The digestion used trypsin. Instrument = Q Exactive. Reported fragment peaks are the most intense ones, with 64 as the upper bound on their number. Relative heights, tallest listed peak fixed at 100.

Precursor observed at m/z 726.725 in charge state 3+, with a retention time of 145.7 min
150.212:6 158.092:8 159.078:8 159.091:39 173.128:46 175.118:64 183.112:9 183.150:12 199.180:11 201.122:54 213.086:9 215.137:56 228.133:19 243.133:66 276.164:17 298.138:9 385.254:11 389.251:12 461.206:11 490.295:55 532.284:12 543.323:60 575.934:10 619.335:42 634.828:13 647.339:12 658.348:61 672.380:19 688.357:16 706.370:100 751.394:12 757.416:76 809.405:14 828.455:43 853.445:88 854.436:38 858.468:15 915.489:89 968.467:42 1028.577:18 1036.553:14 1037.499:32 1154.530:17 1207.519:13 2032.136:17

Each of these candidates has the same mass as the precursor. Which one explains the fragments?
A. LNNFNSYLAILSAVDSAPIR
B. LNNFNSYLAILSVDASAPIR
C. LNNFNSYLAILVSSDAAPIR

Choose A, LNNFNSYLAILSAVDSAPIR. b and y ions that find a matching peak: 10 for A, 8 for B and 6 for C.

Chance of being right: 99%
What each peak is: 175.118 [y1]; 385.254 [y3]; 543.323 [y5]; 658.348 [y6]; 757.416 [y7]; 828.455 [y8]; 915.489 [y9]; 1028.577 [y10]; 228.133 [b2]; 1037.499 [b9]; 158.092 [y1-NH3]